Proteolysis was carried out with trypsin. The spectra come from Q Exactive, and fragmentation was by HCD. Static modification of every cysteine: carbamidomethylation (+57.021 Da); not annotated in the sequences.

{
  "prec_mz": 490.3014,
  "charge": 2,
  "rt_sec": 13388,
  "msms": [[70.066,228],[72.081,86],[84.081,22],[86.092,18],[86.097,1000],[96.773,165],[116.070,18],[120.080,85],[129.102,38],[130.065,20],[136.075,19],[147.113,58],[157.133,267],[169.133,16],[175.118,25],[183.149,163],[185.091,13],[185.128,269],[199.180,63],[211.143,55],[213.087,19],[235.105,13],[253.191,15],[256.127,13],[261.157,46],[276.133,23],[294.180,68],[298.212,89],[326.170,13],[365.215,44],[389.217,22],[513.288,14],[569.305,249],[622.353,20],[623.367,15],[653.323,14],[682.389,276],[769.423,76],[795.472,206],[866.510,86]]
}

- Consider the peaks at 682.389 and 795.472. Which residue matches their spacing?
  That is a gap of 113.083, so it matches leucine or isoleucine (L/I) (residue mass 113.084).

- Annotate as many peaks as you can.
  K-17 immonium = 84.08; L/I immonium = 86.10; F immonium = 120.08; y1-18 = 129.10; y1 = 147.11; a2 = 157.13; b2 = 185.13; int GFA = 276.13; y2 = 294.18; b3 = 298.21; y3 = 365.22; int LGFA = 389.22; y5 = 569.31; y6 = 682.39; y7 = 795.47; y8 = 866.51

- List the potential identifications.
  LALLGFAFK - almost certain